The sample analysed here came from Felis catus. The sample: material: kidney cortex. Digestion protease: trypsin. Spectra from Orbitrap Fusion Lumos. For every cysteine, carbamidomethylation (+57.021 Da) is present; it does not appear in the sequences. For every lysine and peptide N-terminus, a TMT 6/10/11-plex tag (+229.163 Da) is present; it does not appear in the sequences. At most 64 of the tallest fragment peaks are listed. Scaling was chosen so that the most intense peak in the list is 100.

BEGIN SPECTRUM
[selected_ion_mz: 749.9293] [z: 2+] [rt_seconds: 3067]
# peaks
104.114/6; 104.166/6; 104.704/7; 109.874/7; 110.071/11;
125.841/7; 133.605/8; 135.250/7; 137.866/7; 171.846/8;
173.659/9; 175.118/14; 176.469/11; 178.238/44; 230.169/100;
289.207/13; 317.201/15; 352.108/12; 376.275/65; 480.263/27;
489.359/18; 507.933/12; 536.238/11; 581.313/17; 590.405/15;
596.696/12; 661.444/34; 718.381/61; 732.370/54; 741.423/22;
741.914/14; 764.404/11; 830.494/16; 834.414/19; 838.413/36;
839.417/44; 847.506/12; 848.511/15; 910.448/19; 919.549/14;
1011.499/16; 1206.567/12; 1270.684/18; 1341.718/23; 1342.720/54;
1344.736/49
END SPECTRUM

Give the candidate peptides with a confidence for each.
- SYTAADATLK (prob. 0.99)

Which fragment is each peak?
230.169 → whole tag
289.207 → a1
317.201 → b1
376.275 → y1
480.263 → b2
489.359 → y2
581.313 → b3
590.405 → y3
661.444 → y4
838.413 → b6
847.506 → y6

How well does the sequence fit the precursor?
From the calculated m/z, 749.9295, an error of -0.3 ppm follows.

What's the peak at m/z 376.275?
The signal at m/z 376.275 corresponds to y1, namely the last residue (K), charge 1+.